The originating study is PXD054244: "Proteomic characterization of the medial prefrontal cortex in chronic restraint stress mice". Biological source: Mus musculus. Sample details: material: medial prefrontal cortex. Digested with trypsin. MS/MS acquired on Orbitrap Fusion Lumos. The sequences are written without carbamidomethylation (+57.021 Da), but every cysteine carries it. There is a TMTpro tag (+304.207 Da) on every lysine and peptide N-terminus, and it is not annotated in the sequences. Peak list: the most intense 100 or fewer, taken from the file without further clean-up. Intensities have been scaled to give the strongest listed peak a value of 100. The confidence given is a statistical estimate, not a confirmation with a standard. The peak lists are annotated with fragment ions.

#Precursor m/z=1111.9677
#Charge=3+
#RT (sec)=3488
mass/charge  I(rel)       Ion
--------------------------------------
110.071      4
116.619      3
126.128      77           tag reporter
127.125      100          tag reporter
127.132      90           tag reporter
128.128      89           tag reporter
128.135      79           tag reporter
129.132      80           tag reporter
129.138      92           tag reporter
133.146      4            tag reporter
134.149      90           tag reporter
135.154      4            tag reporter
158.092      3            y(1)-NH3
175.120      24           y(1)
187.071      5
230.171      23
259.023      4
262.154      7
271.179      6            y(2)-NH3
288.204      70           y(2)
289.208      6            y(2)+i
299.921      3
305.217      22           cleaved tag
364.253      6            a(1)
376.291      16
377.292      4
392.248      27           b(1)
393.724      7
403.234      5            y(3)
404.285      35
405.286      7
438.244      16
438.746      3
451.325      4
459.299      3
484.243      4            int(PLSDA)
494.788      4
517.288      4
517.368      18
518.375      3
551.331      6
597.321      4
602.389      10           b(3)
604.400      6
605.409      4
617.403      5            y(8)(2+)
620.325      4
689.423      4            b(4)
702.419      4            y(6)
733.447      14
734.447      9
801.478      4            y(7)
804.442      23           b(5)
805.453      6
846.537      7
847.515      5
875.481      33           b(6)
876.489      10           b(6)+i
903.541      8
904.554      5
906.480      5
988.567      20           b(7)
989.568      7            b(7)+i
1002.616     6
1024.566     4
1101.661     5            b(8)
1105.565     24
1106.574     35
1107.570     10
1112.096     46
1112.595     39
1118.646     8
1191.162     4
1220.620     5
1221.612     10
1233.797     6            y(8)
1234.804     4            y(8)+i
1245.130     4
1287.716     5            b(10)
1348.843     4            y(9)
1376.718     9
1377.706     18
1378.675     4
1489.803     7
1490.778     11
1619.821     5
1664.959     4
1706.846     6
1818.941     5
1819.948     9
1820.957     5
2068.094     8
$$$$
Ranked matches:
1. SPLSDAILGEQALAVTDDKVSVLDLR [99%]
Elemental formula: C134[13C]14H251N33[15N]4O48; Theoretical neutral mass: 3332.8688 Da; Matched intensity: 65%; Bond coverage: 15 of 25; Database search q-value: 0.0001; Protein match: Transmembrane protein 132A (Tmem132a, Q922P8); Protein's organism: Mus musculus; Residues whose order the peaks leave open: P2-L3, G9-E10, Q11-D17, S21-L23
Apparently also in the isolation window: VLSELGVDAQSLSAMEIR, 2+, precursor 1111.61. Ions: 517.368 is b(2), 604.400 is b(3), 733.447 is b(4), 906.480 is y(8), 1002.616 is b(7), 1105.565 is y(10), 1818.941 is y(17)